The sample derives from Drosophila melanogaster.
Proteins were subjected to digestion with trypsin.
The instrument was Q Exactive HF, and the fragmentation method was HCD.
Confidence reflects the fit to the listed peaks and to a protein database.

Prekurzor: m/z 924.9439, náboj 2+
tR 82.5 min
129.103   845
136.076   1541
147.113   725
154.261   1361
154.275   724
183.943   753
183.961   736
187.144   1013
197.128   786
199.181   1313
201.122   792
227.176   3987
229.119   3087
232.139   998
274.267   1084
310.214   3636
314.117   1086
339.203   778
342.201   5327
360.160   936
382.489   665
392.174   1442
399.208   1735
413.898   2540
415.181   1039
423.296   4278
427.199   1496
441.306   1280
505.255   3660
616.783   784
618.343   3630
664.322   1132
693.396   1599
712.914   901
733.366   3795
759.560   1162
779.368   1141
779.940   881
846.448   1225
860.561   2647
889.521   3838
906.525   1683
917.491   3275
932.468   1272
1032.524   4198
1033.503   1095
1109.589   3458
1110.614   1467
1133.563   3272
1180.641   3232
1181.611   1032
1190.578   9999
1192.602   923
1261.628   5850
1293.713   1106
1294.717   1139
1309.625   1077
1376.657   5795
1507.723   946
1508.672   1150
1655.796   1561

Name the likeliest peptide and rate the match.
LDLMDAGTDAIDILC(+57.02)GR (0.99)

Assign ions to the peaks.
{"internal IL-CO": 199.18, "a2": 201.12, "internal IL": 227.18, "b2": 229.12, "y2": 232.14, "b3": 342.20, "internal DLM": 360.16, "y3": 392.17, "internal DAID": 415.18, "y4": 505.26, "y5": 618.34, "y6": 733.37, "y7": 846.45, "y8": 917.49, "y9": 1032.52, "y10": 1133.56, "y11": 1190.58, "y12": 1261.63, "y13": 1376.66}

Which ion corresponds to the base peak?
The m/z 1190.578 peak is y11, meaning the last 11 residues (GTDAIDILCGR), charge 1+.